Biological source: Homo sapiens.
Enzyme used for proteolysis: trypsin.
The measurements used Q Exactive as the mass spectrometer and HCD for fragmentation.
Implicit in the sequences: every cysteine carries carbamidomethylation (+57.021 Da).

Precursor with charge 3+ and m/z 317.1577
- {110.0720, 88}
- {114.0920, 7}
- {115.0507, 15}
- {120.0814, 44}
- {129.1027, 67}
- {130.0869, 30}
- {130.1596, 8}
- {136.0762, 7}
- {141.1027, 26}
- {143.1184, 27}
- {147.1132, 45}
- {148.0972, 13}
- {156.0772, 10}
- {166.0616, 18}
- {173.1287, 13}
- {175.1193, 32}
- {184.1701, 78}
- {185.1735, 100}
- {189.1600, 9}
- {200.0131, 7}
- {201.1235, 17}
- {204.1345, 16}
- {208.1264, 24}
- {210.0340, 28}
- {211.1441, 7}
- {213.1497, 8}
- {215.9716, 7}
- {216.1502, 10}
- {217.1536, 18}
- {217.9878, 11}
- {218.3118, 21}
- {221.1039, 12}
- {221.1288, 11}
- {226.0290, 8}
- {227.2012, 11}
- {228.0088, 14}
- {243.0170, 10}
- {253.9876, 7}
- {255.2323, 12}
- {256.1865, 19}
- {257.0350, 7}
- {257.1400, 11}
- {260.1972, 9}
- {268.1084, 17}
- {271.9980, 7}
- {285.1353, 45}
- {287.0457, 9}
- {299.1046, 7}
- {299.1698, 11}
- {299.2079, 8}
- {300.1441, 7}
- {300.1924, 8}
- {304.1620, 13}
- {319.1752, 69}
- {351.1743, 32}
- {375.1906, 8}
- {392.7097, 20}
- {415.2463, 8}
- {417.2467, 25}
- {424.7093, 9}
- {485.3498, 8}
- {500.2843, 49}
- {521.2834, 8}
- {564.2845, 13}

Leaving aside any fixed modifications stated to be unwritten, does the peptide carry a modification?
Modified: yes (oxidation on M4).

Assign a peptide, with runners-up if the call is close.
TFHM[Oxidation]LER 99%

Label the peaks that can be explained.
175.1193 y1 | 304.1620 y2 | 417.2467 y3 | 564.2845 y4 | 351.1743 y5 2+ | 424.7093 y6 2+ | 500.2843 y4-CH4SO | 319.1752 y5-CH4SO 2+ | 392.7097 y6-CH4SO 2+ | 221.1288 a2 | 110.0720 imm H | 120.0814 imm F

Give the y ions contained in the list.
y1, y2, y3, y4, y5 and y6.

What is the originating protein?
Acidic fibroblast growth factor intracellular-binding protein (FIBP, O43427), residues 62 to 68.

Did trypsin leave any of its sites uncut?
None.